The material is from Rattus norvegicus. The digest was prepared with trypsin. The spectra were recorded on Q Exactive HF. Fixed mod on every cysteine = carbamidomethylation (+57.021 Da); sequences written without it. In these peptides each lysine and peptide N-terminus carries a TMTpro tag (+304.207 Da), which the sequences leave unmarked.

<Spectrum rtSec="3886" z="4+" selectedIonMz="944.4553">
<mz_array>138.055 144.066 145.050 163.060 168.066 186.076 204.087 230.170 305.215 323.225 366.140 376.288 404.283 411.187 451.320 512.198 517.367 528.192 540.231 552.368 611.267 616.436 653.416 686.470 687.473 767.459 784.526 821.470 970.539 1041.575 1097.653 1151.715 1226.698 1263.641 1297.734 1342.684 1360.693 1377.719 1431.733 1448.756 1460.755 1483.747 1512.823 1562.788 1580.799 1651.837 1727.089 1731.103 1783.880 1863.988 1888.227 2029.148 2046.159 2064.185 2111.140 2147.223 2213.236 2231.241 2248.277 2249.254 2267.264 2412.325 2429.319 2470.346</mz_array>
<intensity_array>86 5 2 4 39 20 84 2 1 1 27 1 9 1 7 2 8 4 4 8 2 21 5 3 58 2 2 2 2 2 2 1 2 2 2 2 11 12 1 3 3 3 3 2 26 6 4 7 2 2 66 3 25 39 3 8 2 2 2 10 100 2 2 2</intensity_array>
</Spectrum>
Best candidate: VLVAPPSEEANTTK, glycosylated (about 1711 Da of glycan, composition uncertain) - 0.90
Neutral mass: 3773.792 Da
Labelled peaks:
| m/z | ion |
|---|---|
| 451.32 | y(1) |
| 552.37 | y(2) |
| 653.42 | y(3) |
| 767.46 | y(4) |
| 1377.72 | y(10) |
| 1448.76 | y(11) |
| 404.28 | b(1) |
| 517.37 | b(2) |
| 616.44 | b(3) |
| 687.47 | b(4) |
| 784.53 | b(5) |
| 1097.65 | b(8) |
| 1226.70 | b(9) |
| 1297.73 | b(10) |
| 1512.82 | b(12) |
| 821.47 | y(5)-NH3 |
| 1263.64 | y(9)-NH3 |
| 1360.69 | y(10)-NH3 |
| 1431.73 | y(11)-NH3 |
| 376.29 | a(1) |
| 138.06 | ox HexNAc fragment |
| 144.07 | ox HexNAc fragment |
| 168.07 | ox HexNAc-2H2O |
| 186.08 | ox HexNAc-H2O |
| 204.09 | ox HexNAc |
| 366.14 | ox HexHexNAc |
| 528.19 | ox Hex2HexNAc |
| 2064.19 | Y0 |
| 2267.26 | Y1 |
| 2470.35 | Y2 |
| 411.19 | internal PPSE |
| 540.23 | internal PPSEE |
| 611.27 | internal PPSEEA |
| 305.22 | intact tag |